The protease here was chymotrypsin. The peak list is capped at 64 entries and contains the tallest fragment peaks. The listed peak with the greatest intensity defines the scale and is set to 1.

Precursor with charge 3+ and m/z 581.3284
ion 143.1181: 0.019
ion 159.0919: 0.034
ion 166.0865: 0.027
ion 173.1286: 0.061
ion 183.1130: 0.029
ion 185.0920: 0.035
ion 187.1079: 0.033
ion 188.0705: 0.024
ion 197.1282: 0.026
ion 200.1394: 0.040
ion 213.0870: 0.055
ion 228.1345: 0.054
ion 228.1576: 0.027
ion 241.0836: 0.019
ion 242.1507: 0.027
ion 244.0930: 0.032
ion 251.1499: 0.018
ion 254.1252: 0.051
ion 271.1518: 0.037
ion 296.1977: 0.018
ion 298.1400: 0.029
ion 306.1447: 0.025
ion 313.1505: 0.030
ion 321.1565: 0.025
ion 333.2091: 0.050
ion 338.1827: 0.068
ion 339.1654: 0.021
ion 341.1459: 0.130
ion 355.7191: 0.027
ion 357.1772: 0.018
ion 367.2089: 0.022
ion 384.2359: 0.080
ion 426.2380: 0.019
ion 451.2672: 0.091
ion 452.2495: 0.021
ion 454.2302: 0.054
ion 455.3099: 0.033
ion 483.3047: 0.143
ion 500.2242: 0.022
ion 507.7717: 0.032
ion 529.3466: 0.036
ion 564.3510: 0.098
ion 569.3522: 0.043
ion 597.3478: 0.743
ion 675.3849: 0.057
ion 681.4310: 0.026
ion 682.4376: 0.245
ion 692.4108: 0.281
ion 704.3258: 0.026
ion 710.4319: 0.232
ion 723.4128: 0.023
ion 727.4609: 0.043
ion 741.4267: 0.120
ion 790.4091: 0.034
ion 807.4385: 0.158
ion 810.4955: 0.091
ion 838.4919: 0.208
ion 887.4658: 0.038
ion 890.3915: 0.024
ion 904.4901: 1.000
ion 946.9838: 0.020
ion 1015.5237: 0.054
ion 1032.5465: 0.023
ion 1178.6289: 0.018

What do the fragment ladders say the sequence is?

For the precursor at m/z 581.3284 in charge state 3+, the neutral mass is 1740.963 Da.

y ions read from the C-terminal end; the starting point is water plus a proton (19.018):
y2 338.1827: +319.1649 = a mass that would fit R + Y
y3 451.2672: +113.0845 = L/I
y4 564.3510: +113.0838 = L/I
y5 692.4108: +128.0598 = Q
y6 807.4385: +115.0277 = D
y7 904.4901: +97.0516 = P
y8 1032.5465: +128.0564 = Q
MH+ - last y ion: 709.42 = a gap, not read here

We read the b series from the N-terminus, starting from a proton (1.007):
b2 271.1518: +270.1445 = a mass that would fit N + R
b3 384.2359: +113.0841 = L/I
b4 483.3047: +99.0688 = V
b5 597.3478: +114.0431 = N
b6 710.4319: +113.0841 = L/I
b7 838.4919: +128.0600 = Q
b(n) 1178.6289: +340.1370 = a gap, not read here

Reading, N- to C-terminus: <gap 270.1445>LVNLQPDQLL<gap 319.1649> (unresolved stretches are given as masses). L = Leu or Ile.

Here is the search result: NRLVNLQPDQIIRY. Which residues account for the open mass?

NR weighs 270.144, for the gap of 270.1445.
RY weighs 319.164, for the gap of 319.1649.
Total: 1740.964 Da calculated, 1740.963 Da from the precursor.

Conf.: 99%
Peak labels: 904.4901 [y7], 597.3478 [b5], 692.4108 [y5], 682.4376 [a6], 710.4319 [b6], 838.4919 [b7], 807.4385 [y6], 483.3047 [b4], 341.1459 [int. QPD], 564.3510 [y4], 810.4955 [a7], 451.2672 [y3], 384.2359 [b3], 338.1827 [y2], 675.3849 [y5-NH3], 213.0870 [int. PD], 454.2302 [int. LQPD], 228.1345 [int. NL], 1015.5237 [y8-NH3], 254.1252 [b2-NH3], 569.3522 [a5], 200.1394 [int. NL-CO], 887.4658 [y7-NH3], 271.1518 [b2], 185.0920 [int. PD-CO], 790.4091 [y6-NH3], 455.3099 [a4], 244.0930 [int. DQ], 507.7717 [y8-H2O++], 355.7191 [b6++], 242.1507 [int. LQ], 321.1565 [y2-NH3], 1032.5465 [y8], 723.4128 [int. PDQIIR], 367.2089 [b3-NH3], 1178.6289 [b10], 357.1772 [int. DQI]